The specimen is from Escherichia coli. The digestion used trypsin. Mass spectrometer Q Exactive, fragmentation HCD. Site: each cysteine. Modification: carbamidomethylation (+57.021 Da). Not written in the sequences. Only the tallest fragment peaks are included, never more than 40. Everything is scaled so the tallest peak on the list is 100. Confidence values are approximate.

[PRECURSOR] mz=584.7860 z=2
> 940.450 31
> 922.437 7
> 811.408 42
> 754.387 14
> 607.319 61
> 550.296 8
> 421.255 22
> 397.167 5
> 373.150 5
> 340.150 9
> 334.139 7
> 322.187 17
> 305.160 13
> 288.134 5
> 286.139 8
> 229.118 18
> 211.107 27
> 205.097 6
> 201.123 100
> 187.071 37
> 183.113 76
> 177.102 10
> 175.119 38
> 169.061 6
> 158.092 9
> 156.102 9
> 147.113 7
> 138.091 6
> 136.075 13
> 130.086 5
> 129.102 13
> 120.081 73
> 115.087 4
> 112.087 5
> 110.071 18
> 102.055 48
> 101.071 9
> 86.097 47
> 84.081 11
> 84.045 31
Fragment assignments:
y1 +R	175.119
y2 +F	322.187
y3 +V	421.255
y4 +E	550.296
y5 +G	607.319
y6 +F	754.387
y7 +G	811.408
y8 +E	940.450
b2 +EV	229.118
y1-17	158.092
y2-17	305.160
y8-18	922.437
b2-18	211.107
b3-18	340.150
b4-18	397.167
a1	102.055
a2	201.123
int EG-18	169.061
int GF-28	177.102
int EG	187.071
int GF	205.097
int VEG	286.139
int EGF	334.139
imm. E-18	84.045
imm. R-17	112.087
imm. F	120.081
Suggested sequence: EVEGFGEVFR, probability 99%
Formula: C53H77N13O17; Calculated monoisotopic mass: 1167.5560 Da; Bonds covered: 8 of 9; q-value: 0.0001; Protein match: Molybdenum cofactor biosynthesis protein B (moaB, P0AF00); Location: 98-107; Species: Escherichia coli